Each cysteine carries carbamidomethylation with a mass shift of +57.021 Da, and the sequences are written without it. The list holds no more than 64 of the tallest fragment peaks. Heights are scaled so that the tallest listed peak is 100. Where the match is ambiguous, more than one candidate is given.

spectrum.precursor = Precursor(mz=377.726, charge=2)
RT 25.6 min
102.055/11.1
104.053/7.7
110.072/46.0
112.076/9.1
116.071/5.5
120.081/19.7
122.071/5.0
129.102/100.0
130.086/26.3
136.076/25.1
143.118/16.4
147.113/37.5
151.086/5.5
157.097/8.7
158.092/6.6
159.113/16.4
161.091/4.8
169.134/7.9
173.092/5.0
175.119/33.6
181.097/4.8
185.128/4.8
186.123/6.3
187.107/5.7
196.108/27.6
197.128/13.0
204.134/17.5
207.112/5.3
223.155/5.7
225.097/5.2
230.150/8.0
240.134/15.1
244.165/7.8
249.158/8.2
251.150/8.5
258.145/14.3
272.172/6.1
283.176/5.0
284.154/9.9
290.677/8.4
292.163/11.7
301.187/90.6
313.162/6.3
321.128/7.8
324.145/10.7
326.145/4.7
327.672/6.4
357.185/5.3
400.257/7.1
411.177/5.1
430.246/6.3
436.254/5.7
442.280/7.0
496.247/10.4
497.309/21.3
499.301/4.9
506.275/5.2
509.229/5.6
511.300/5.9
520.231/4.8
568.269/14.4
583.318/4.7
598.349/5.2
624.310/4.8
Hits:
  (+27.99)-KTPVPGK: strong
Modified residues: formylation on the N-terminus; Formula: C34H59N9O10; Calculated mass: 753.4385 Da; Matched intensity: 48%; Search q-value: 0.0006; Taxon: Mus musculus
Explained peaks:
- 147.113: y1
- 204.134: y2
- 301.187: y3
- 400.257: y4
- 497.309: y5
- 249.158: y5^2+
- 157.097: b1
- 258.145: b2
- 130.086: y1-NH3
- 186.123: y2-H2O
- 187.107: y2-NH3
- 283.176: y3-H2O
- 290.677: y6-H2O^2+
- 240.134: b2-H2O
- 436.254: b4-H2O
- 129.102: a1
- 230.150: a2
- 169.134: internal-PV-CO
- 197.128: internal-PV

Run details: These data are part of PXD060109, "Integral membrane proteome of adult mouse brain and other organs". Source species: Mus musculus. Sample details: genotype: wild type; material: kidney; extract: integral membrane fraction (carbonate-extracted); time: adult. Digest: trypsin.